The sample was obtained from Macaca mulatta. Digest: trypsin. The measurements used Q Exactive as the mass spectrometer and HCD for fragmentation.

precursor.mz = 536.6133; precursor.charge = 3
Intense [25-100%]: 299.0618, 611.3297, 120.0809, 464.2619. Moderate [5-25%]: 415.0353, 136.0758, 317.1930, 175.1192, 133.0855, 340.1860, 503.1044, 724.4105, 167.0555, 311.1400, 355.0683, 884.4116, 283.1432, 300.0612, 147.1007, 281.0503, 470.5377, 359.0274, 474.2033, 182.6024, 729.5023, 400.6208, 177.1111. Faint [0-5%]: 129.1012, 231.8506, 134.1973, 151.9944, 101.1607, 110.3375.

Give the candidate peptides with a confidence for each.
YFYAPELLFFAAR
Certainty: confident, 99%

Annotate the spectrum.
120.0809 is immonium F | 136.0758 is immonium Y | 175.1192 is y1 | 283.1432 is a2 | 311.1400 is b2 | 317.1930 is y3 | 340.1860 is internal PEL | 464.2619 is y4 | 474.2033 is b3 | 611.3297 is y5 | 724.4105 is y6 | 884.4116 is b7